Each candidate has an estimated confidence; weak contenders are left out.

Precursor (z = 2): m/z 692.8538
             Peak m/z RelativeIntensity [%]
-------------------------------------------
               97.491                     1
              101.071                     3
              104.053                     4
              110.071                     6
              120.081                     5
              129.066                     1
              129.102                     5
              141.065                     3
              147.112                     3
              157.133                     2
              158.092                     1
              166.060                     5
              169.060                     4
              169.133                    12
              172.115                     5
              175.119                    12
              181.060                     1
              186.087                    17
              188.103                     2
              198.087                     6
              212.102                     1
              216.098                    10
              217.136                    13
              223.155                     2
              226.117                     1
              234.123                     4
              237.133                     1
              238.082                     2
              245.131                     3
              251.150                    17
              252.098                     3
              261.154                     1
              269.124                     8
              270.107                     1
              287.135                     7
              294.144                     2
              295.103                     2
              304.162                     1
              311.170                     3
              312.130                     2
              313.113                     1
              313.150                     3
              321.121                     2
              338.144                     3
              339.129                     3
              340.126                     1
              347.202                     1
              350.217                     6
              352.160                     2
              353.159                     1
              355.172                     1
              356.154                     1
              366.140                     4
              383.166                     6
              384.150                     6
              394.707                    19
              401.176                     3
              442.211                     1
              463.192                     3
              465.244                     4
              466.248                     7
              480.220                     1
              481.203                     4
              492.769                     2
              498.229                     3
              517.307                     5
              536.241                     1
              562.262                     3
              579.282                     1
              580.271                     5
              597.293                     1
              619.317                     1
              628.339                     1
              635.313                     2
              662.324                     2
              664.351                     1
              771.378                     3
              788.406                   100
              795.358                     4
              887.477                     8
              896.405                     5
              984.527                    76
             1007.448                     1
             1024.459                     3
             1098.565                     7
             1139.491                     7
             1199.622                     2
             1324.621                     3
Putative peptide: ANTNPVPC(pam)GLTAR
Match probability: 75%
Explained peaks:
158.09 a2
169.06 b2-NH3
175.12 y1
186.09 b2
188.10 int. NT-CO
198.09 int. NT-H2O
212.10 int. NP
216.10 int. NT
269.12 b3-H2O
270.11 b3-NH3
287.14 b3
311.17 int. NPV
313.15 int. TNP
347.20 y3
383.17 b4-H2O
384.15 b4-NH3
394.71 y7²⁺
401.18 b4
442.21 int. PC(pam)GL
480.22 b5-H2O
481.20 b5-NH3
492.77 y9²⁺
498.23 b5
517.31 y5
579.28 b6-H2O
580.27 b6-NH3
597.29 b6
771.38 y7-NH3
788.41 y7
887.48 y8
984.53 y9
1098.57 y10
1199.62 y11

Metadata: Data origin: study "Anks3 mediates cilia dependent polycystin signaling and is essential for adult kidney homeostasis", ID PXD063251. Species of origin: Mus musculus. Recorded for this sample: strain: Pkd1 flox/flox; Pax8rtTA; TetOCre; material: primary kidney cell culture; extract: anti-Anks3 immunoprecipitate, 75 kDa gel band. Digest: trypsin. Recorded on Q Exactive Plus.